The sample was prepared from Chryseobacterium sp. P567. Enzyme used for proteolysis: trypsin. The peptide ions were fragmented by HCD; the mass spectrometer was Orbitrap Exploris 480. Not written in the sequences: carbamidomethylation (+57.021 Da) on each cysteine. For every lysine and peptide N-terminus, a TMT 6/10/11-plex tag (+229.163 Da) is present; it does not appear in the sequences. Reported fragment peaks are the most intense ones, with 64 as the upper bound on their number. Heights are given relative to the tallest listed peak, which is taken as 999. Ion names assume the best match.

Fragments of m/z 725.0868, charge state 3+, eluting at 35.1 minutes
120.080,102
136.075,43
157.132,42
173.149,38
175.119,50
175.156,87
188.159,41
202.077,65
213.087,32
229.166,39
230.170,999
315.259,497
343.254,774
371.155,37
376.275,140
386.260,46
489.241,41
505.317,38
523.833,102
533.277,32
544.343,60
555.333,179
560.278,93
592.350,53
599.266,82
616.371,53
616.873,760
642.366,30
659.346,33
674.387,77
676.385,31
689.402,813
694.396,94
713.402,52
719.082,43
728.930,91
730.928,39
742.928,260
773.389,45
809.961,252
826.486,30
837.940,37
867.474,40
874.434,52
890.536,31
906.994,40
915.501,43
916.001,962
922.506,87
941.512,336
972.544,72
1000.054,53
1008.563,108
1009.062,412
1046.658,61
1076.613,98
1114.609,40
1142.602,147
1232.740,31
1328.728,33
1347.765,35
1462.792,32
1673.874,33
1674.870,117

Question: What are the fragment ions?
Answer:
376.275: y1
505.317: y2
592.350: y3
689.402: y4
1046.658: y5
523.833: y5++
1232.740: y6
616.873: y6++
1347.765: y7
674.387: y7++
730.928: y8++
809.961: y10++
867.474: y11++
916.001: y12++
343.254: b1
555.333: b3
642.366: b4
713.402: b5
826.486: b6
941.512: b7
742.928: b9++
906.994: y12-H2O++
315.259: a1
719.082: precursor-H2O+++
213.087: int. PD
371.155: int. PDSA
544.343: int. WK
599.266: int. PDSALD
230.170: cleaved tag

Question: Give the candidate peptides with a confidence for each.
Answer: IPDSALDWKPSEK
Est. probability: 99%

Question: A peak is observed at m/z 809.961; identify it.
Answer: Peak at m/z 809.961, assigned y10++: the last 10 residues (SALDWKPSEK), charge 2+.

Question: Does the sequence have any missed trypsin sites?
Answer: The peptide contains none.

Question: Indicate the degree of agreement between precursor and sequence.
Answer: Using the theoretical m/z of 725.0872, one obtains an error of -0.6 ppm.

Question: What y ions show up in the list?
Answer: y1, y2, y3, y4, y5, y6, y7, y8, y10, y11 and y12.